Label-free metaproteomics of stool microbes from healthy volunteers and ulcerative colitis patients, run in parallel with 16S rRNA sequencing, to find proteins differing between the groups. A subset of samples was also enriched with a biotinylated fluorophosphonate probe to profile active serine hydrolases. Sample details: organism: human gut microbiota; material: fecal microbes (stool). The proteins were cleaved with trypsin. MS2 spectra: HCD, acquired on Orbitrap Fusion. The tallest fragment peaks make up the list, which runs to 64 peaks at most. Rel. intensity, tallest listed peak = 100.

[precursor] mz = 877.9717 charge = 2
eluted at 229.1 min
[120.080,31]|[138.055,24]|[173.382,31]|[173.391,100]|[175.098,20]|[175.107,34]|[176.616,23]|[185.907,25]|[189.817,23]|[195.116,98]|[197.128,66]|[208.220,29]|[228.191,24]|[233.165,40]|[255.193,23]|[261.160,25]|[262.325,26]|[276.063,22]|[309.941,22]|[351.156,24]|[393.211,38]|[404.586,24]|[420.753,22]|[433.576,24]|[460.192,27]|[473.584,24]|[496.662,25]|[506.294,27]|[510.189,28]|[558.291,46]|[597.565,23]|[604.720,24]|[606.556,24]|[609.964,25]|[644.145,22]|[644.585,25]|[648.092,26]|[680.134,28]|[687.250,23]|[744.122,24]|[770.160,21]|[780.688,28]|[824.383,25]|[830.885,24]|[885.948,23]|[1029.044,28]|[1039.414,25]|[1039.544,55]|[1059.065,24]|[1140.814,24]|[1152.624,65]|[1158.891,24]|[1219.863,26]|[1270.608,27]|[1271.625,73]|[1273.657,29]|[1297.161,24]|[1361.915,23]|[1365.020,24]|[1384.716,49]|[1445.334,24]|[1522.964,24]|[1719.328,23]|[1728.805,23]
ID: LFDNILGYVVDIPVVG plus a sodium ion in place of a proton (+21.982 Da), site not determined (confidence 0.40)
Neutral mass: 1753.929 Da
Assignments: {"imm. F": 120.080, "y2": 175.107, "a2": 233.165, "b2": 261.160, "y10": 1039.544, "y11": 1152.624, "b11": 1271.625, "b12": 1384.716}